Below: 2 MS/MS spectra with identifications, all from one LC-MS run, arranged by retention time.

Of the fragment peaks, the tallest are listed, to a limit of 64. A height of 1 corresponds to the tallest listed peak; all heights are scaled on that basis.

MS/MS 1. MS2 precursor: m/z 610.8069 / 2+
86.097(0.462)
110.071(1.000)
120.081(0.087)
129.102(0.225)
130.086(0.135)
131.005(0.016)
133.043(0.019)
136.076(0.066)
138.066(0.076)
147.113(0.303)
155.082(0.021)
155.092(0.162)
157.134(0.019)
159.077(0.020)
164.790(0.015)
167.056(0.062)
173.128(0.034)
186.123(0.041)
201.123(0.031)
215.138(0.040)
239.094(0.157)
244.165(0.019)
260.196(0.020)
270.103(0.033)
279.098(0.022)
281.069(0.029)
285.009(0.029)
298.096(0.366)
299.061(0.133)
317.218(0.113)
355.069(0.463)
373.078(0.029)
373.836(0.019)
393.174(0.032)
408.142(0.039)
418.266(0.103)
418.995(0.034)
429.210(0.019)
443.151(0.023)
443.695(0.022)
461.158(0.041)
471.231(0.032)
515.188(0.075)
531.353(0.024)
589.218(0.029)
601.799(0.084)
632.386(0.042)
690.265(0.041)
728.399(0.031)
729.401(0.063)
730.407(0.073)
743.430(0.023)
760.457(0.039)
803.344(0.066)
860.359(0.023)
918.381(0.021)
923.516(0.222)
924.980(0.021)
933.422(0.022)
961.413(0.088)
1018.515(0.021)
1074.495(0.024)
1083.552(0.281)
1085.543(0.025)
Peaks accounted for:
mz,ion
147.113,y1 +K
260.196,y2 +I
317.218,y3 +G
418.266,y4 +T
531.353,y5 +L
632.386,y6 +T
760.457,y7 +Q
923.516,y8 +Y
1083.552,y9 +C(cam)
298.096,b2 +HC(cam)
461.158,b3 +Y
589.218,b4 +Q
690.265,b5 +T
803.344,b6 +L
961.413,b8 +TG
1074.495,b9 +I
129.102,y1-H2O
130.086,y1-NH3
743.430,y7-NH3
443.151,b3-H2O
393.174,b6-H2O^2
443.695,b7-H2O^2
270.103,a2
933.422,a8
601.799,p-H2O^2
159.077,internal TG
215.138,internal TL
86.097,L/I immonium
110.071,H immonium
133.043,C(cam) immonium
136.076,Y immonium
Best match: HC(cam)YQTLTGIK (high)
Precursor neutral mass: 1219.599 Da

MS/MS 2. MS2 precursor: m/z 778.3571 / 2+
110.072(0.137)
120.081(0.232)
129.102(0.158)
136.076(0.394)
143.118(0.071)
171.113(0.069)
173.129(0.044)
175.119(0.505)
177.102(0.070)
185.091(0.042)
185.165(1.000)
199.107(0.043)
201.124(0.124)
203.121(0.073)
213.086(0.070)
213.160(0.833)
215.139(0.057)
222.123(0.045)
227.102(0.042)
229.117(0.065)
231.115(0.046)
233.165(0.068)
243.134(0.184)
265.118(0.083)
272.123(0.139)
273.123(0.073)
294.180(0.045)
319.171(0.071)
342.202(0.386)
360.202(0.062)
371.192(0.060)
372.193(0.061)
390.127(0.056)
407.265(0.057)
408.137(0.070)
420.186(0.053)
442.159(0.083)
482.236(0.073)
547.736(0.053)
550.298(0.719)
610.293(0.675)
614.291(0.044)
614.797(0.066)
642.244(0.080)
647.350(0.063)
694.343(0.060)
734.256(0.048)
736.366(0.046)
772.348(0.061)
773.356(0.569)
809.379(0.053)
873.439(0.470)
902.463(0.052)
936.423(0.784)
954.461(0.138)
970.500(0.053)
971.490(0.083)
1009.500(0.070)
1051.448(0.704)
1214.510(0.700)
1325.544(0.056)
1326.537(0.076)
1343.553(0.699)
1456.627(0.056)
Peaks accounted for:
mz,ion
175.119,y1 +R
319.171,y3 +GS
482.236,y4 +Y
610.293,y6 +GA
773.356,y7 +Y
936.423,y8 +Y
1051.448,y9 +D
1214.510,y10 +Y
1343.553,y11 +E
1456.627,y12 +L
213.160,b2 +VL
342.202,b3 +E
1325.544,y11-H2O
1326.537,y11-NH3
185.165,a2
215.139,internal LE-CO
243.134,internal LE
390.127,internal EYD-H2O
408.137,internal EYD
442.159,internal YDY
136.076,Y immonium
Best match: VLEYDYYGAYGSR (high)
Precursor neutral mass: 1554.700 Da

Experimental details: The origin of the sample is Homo sapiens. The sample: run type: fraction series; strain: Hep3B; material: cells; health: hepatocellular carcinoma; method: Q Exactive, data-dependent LC-MS/MS; fraction: fraction 4. The fragmentation method was HCD.